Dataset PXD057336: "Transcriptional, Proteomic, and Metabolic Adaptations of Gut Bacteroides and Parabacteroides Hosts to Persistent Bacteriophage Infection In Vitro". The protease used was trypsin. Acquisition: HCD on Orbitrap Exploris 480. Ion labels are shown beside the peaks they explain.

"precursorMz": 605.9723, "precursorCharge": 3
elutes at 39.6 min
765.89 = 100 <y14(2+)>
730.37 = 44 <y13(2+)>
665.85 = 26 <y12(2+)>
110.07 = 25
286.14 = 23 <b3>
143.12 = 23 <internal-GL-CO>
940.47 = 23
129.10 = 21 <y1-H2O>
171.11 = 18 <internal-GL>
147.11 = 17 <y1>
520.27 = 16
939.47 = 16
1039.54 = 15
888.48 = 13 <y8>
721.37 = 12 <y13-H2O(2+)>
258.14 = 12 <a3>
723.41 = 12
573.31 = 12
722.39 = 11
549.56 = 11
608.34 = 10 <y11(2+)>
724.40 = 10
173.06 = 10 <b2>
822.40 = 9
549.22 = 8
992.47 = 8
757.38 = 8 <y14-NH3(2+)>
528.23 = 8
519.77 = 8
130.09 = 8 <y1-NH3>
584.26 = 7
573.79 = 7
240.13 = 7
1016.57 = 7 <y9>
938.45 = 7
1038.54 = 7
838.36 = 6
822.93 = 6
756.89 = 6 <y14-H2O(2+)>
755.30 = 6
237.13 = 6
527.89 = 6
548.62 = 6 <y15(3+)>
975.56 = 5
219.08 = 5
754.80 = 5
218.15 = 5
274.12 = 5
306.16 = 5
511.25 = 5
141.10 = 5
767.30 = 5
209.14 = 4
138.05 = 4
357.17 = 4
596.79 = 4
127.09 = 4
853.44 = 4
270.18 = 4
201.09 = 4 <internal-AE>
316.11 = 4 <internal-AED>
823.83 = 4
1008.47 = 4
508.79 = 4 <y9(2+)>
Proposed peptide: DGLAEDAQKGGEEKLQK (0.99)
Formula: C75H126N22O30
Theoretical neutral mass: 1814.9010 Da
Mass error: -3.3 ppm
Intensity explained: 53%
Bond coverage: 8 of 16
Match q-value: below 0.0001
Species: Bacteroides intestinalis